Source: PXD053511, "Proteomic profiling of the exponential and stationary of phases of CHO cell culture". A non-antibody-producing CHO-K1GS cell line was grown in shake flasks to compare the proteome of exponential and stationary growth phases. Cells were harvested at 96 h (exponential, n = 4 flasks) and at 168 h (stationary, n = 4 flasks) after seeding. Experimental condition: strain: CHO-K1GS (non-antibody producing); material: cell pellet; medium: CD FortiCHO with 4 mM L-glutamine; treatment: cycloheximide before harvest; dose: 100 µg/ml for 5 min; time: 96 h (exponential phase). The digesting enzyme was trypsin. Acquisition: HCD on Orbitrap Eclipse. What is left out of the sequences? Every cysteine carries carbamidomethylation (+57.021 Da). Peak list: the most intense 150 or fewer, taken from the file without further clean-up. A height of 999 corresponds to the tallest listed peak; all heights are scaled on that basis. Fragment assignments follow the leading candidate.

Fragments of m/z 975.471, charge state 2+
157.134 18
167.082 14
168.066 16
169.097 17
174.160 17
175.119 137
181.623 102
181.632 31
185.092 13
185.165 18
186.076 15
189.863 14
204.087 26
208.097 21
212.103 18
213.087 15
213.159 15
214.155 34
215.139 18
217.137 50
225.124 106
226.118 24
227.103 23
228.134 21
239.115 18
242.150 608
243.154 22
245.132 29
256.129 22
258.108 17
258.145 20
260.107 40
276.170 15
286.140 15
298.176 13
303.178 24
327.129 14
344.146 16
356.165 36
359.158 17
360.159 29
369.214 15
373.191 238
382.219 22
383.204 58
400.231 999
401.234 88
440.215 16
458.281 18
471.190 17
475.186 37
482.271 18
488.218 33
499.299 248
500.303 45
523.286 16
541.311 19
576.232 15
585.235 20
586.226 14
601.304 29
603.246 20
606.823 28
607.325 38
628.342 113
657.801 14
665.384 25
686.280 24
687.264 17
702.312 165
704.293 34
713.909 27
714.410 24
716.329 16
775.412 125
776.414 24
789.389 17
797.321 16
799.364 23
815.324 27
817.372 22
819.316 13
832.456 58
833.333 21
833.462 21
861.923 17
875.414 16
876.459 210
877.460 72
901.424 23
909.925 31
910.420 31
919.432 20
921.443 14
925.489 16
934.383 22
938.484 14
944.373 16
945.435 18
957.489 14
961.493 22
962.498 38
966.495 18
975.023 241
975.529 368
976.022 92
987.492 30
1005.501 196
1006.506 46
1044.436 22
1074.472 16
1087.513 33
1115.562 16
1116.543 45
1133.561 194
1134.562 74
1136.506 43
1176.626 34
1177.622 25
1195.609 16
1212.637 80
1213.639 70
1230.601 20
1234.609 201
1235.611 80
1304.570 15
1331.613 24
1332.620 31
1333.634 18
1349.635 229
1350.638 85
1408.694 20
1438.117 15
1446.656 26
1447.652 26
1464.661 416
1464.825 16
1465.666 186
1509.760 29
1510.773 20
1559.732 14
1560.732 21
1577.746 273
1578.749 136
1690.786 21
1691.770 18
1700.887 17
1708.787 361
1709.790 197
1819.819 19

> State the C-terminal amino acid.
Arginine (R)

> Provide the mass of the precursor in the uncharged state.
1948.927 Da [(m/z − 1.00728) × 2].

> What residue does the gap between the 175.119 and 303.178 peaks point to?
The match is glutamine (Q): gap 128.059, residue mass 128.059.

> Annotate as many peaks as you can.
| m/z | ion |
|---|---|
| 175.119 | y1 |
| 214.155 | a2 |
| 217.137 | int. ML-CO |
| 225.124 | b2-NH3 |
| 226.118 | int. PQ |
| 242.150 | b2 |
| 243.154 | b2 M+1 |
| 245.132 | int. ML |
| 258.108 | int. QE |
| 260.107 | int. QM |
| 303.178 | y2 |
| 344.146 | int. LDD |
| 356.165 | b3-NH3 |
| 359.158 | int. TQE |
| 360.159 | int. MLD |
| 373.191 | b3 |
| 382.219 | y3-H2O |
| 383.204 | y3-NH3 |
| 400.231 | y3 |
| 401.234 | y3 M+1 |
| 475.186 | int. MLDD |
| 482.271 | y4-NH3 |
| 488.218 | int. QMLD |
| 499.299 | y4 |
| 500.303 | y4 M+1 |
| 601.304 | b5 |
| 628.342 | y5 |
| 716.329 | b6 |
| 775.412 | y6 |
| 776.414 | y6 M+1 |
| 799.364 | b7-H2O |
| 817.372 | b7 |
| 876.459 | y7 |
| 877.460 | y7 M+1 |
| 909.925 | y15-H2O++ |
| 910.420 | y15-H2O++ M+1 |
| 945.435 | b8 |
| 987.492 | y8-H2O |
| 1005.501 | y8 |
| 1006.506 | y8 M+1 |
| 1074.472 | b9 |
| 1116.543 | y9-NH3 |
| 1133.561 | y9 |
| 1134.562 | y9 M+1 |
| 1234.609 | y10 |
| 1235.611 | y10 M+1 |
| 1331.613 | y11-H2O |
| 1332.620 | y11-NH3 |
| 1333.634 | y11-NH3 M+1 |
| 1349.635 | y11 |
| 1350.638 | y11 M+1 |
| 1446.656 | y12-H2O |
| 1447.652 | y12-H2O M+1 |
| 1464.661 | y12 |
| 1465.666 | y12 M+1 |
| 1559.732 | y13-H2O |
| 1560.732 | y13-NH3 |
| 1577.746 | y13 |
| 1578.749 | y13 M+1 |
| 1690.786 | y14-H2O |
| 1708.787 | y14 |
| 1709.790 | y14 M+1 |
| 1819.819 | y15-NH3 |

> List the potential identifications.
IQMLDDTQETFEVPQR (confidence 99%)

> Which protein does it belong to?
FERM, ARHGEF and pleckstrin domain-containing protein 1 (Farp1, G3GS69), residues 44 to 59.

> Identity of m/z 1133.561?
The peak at m/z 1133.561 is the ion y9, which here means the last 9 residues (QETFEVPQR), charge 1+.

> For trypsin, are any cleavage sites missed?
None were missed.

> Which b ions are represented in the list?
b2, b3, b5, b6, b7, b8 and b9.